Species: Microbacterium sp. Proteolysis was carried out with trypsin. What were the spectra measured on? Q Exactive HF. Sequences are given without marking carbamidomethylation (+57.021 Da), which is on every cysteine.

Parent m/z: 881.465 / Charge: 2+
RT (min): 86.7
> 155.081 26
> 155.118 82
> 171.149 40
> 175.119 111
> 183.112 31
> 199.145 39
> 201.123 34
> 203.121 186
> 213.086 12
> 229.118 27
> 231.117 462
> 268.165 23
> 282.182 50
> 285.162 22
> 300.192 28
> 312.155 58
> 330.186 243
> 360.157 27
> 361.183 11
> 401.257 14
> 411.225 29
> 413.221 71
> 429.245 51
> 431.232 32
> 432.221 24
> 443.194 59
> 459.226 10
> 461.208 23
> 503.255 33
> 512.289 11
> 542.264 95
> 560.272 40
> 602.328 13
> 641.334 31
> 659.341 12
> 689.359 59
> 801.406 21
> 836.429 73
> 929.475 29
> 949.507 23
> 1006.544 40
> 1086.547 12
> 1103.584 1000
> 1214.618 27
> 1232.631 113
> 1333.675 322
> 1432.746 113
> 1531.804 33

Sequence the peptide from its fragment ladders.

With m/z 881.465 and charge 2+, the precursor has a neutral mass of 1760.915 Da.

The y ions, taken from the C-terminus, build up from water plus a proton (19.018):
y1 175.119: +156.101 = R
y? 361.183: +186.064 = perhaps W, or A + D, or E + G (order unknown)
y? 432.221: +71.038 = A
y? 503.255: +71.034 = A
y? 602.328: +99.073 = V
y? 689.359: +87.031 = S
y? 836.429: +147.070 = F
y? 949.507: +113.078 = L/I
y? 1006.544: +57.037 = G
y? 1103.584: +97.040 = P
y? 1232.631: +129.047 = E
y? 1333.675: +101.044 = T
y? 1432.746: +99.071 = V
y? 1531.804: +99.058 = V
MH+ minus the last y ion: 230.12 = perhaps M + V (order unknown)

b ions, from the N-terminus, starting at a proton (1.007):
b2 231.117: +230.110 = perhaps E + T, or M + V (order unknown)
b3 330.186: +99.069 = V
b? 659.341: +329.155 = an unassigned stretch

Putting the steps together: (230.110 Da)VVTEPGLFSVAA(186.064 Da)R. This is not a full sequence. Any L could be I.

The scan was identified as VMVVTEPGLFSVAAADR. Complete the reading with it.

The gap of 230.110 is VM, calculated 230.109.
The gap of 186.064 is AD, calculated 186.064.
Calculated mass 1760.913 Da; observed 1760.915 Da.

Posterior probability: 99%
Labelled peaks:
ion	m/z
y1	175.119
y3	361.183
y4	432.221
y5	503.255
y6	602.328
y7	689.359
y8	836.429
y9	949.507
y10	1006.544
y11	1103.584
y12	1232.631
y13	1333.675
y14	1432.746
y15	1531.804
b2	231.117
b3	330.186
b6	659.341
y11-17	1086.547
y12-18	1214.618
b5-18	512.289
b6-18	641.334
a2	203.121
PG internal	155.081
VV-28 internal	171.149
VT-18 internal	183.112
VV internal	199.145
VT internal	201.123
PGL internal	268.165
VVT-18 internal	282.182
VVT internal	300.192
MVVT internal	431.232